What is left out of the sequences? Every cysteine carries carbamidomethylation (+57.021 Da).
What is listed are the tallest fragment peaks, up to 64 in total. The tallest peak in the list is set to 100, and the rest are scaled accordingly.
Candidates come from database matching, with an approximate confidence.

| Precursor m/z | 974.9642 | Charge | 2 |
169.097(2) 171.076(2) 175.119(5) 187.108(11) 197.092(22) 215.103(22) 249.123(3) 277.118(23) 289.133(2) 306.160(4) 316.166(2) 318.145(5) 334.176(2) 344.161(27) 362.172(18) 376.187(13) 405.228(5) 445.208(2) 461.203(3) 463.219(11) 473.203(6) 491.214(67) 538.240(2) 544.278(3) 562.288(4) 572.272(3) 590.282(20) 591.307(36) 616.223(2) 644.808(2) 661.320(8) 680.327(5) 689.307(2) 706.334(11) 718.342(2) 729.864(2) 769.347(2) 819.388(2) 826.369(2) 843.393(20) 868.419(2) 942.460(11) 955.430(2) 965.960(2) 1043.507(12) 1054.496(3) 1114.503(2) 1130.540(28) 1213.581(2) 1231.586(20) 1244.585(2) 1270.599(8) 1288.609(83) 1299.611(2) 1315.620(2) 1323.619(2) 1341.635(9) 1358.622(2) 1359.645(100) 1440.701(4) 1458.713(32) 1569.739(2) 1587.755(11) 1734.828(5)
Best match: (+26)-STFEVAGTSTVHDWVMR, 0.85
Calculated mass: 1947.9149 Da; Matched intensity: 95%; Source protein: Lipid/polyisoprenoid-binding YceI-like domain-containing protein (Fjoh_1781, A5FJ05); Species: Flavobacterium johnsoniae; Order not fixed by the main ion series: S1-T2
Fragment assignments: y1 at 175.119 | a2 at 187.108 | b2-H2O at 197.092 | b2 at 215.103 | int TF at 249.123 | int FE at 277.118 | y2-NH3 at 289.133 | y2 at 306.160 | a3 at 334.176 | b3-H2O at 344.161 | b3 at 362.172 | int FEV at 376.187 | y3 at 405.228 | a4 at 463.219 | b4-H2O at 473.203 | b4 at 491.214 | int VHDW at 538.240 | a5 at 562.288 | b5-H2O at 572.272 | b5 at 590.282 | y4 at 591.307 | y11^2 at 644.808 | b6 at 661.320 | y12^2 at 680.327 | y5-NH3 at 689.307 | y5 at 706.334 | b7 at 718.342 | y13^2 at 729.864 | b8 at 819.388 | y6-NH3 at 826.369 | y6 at 843.393 | y7 at 942.460 | precursor-H2O^2 at 965.960 | y8 at 1043.507 | y9 at 1130.540 | y10-H2O at 1213.581 | y10 at 1231.586 | y11-H2O at 1270.599 | y11 at 1288.609 | y12-H2O at 1341.635 | b13 at 1358.622 | y12 at 1359.645 | y13-H2O at 1440.701 | y13 at 1458.713 | y14-H2O at 1569.739 | y14 at 1587.755 | y15 at 1734.828

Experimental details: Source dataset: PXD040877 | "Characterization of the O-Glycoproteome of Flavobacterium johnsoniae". This one is from Flavobacterium johnsoniae UW101. The sample: strain: UW101; extract: SDS-PAGE gel bands, trypsin digest. The digesting enzyme was trypsin. Instrument for these spectra: Orbitrap Fusion Lumos.